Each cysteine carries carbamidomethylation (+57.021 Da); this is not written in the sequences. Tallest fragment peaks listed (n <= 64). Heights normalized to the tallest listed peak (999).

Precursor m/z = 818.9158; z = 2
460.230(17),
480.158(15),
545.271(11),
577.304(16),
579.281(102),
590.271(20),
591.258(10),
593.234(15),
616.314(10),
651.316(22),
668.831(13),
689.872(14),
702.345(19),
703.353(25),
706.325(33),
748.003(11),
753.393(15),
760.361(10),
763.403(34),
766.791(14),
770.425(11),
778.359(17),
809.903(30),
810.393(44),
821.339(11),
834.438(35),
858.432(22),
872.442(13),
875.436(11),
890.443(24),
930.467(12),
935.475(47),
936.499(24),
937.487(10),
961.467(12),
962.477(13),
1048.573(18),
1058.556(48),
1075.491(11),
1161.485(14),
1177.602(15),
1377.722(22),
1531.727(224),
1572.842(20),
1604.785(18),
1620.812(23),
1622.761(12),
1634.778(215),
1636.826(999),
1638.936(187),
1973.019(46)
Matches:
#1 MQK(lac)EITALAPSTM(ox)K: 0.75
Precursor neutral mass: 1635.817 Da
Marked peaks:
460.230(17) <b3>,
480.158(15) <?>,
545.271(11) <?>,
577.304(16) <?>,
579.281(102) <y5>,
590.271(20) <?>,
591.258(10) <?>,
593.234(15) <?>,
616.314(10) <?>,
651.316(22) <?>,
668.831(13) <?>,
689.872(14) <?>,
702.345(19) <b5>,
703.353(25) <?>,
706.325(33) <?>,
748.003(11) <?>,
753.393(15) <y13(2+)>,
760.361(10) <?>,
763.403(34) <y7>,
766.791(14) <?>,
770.425(11) <?>,
778.359(17) <?>,
809.903(30) <precursor-H2O(2+)>,
810.393(44) <precursor-NH3(2+)>,
821.339(11) <?>,
834.438(35) <y8>,
858.432(22) <?>,
872.442(13) <?>,
875.436(11) <?>,
890.443(24) <?>,
930.467(12) <?>,
935.475(47) <y9>,
936.499(24) <?>,
937.487(10) <?>,
961.467(12) <?>,
962.477(13) <?>,
1048.573(18) <y10>,
1058.556(48) <b9>,
1075.491(11) <?>,
1161.485(14) <?>,
1177.602(15) <y11>,
1377.722(22) <y12>,
1531.727(224) <?>,
1572.842(20) <?>,
1604.785(18) <?>,
1620.812(23) <?>,
1622.761(12) <?>,
1634.778(215) <?>,
1636.826(999) <precursor>,
1638.936(187) <?>,
1973.019(46) <?>

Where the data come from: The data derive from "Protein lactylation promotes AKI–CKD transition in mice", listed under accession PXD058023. Biological source: Mus musculus. Sample details: material: kidney. Digestion protease: trypsin. Instrument | timsTOF Pro. Peaks come from MaxQuant's processed lists, in which most multiply charged fragments are given as 1+.